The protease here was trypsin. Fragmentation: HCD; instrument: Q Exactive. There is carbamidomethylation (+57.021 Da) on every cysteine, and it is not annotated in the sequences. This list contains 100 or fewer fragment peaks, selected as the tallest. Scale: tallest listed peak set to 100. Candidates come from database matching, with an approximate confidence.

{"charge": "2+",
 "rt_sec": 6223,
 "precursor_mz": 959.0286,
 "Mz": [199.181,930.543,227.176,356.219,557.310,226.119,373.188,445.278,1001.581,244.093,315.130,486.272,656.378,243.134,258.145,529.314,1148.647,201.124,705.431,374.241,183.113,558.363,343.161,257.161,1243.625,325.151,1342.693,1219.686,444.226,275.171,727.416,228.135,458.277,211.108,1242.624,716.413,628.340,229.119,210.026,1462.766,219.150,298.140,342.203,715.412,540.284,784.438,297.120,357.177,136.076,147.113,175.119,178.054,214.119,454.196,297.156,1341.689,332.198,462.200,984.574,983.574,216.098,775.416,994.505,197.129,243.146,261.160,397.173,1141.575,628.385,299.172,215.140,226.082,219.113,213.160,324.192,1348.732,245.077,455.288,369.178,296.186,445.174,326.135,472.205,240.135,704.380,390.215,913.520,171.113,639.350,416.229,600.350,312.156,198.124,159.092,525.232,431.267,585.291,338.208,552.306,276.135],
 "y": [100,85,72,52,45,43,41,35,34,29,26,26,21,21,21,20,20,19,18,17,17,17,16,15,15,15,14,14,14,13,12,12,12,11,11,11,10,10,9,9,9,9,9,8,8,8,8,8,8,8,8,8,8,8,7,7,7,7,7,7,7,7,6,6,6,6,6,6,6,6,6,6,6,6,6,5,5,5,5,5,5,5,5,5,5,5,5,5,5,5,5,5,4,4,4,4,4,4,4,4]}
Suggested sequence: LIEVNEAFAPQFIAVQK
Certainty: 0.99
Chemical formula: C90H141N21O25
Theoretical neutral mass: 1916.0407 Da
Mass error: +1.0 ppm
Matched intensity: 75%
Cleavages seen: 14 of 16
Observed mass: 1916.043 Da
Termini: one end was not made by the enzyme
Order not shown by the fragments: P10-Q11
Fragment assignments: 147.113 -> y_1, 171.113 -> int(AV), 198.124 -> int(PQ-CO), 199.181 -> a_2, 201.124 -> int(EV-CO), 211.108 -> int(EV-H2O), 214.119 -> int(VN), 215.140 -> int(IE-CO), 216.098 -> int(NE-CO), 219.113 -> int(AF), 226.082 -> int(NE-H2O), 226.119 -> int(PQ), 227.176 -> b_2, 228.135 -> int(VQ), 229.119 -> int(EV), 243.134 -> int(IE), 244.093 -> int(NE), 257.161 -> y_2-H2O, 258.145 -> y_2-NH3, 261.160 -> int(FI), 275.171 -> y_2, 276.135 -> int(QF), 297.120 -> int(NEA-H2O), 297.156 -> int(APQ), 299.172 -> int(AVQ), 315.130 -> int(NEA), 324.192 -> int(IEV-H2O), 325.151 -> int(EVN-H2O), 332.198 -> int(FIA), 338.208 -> b_3-H2O, 342.203 -> int(IEV), 343.161 -> int(EVN), 356.219 -> b_3, 373.188 -> int(PQF), 374.241 -> y_3, 431.267 -> int(FIAV), 444.226 -> int(FAPQ), 445.278 -> y_4, 455.288 -> b_4, 462.200 -> int(NEAF), 472.205 -> int(EVNE), 486.272 -> int(PQFI), 552.306 -> b_5-NH3, 557.310 -> int(PQFIA), 558.363 -> y_5, 656.378 -> int(PQFIAV), 705.431 -> y_6, 913.520 -> y_8-NH3, 930.543 -> y_8, 1001.581 -> y_9, 1148.647 -> y_10, 1219.686 -> y_11, 1341.689 -> b_12-H2O, 1348.732 -> y_12, 1462.766 -> y_13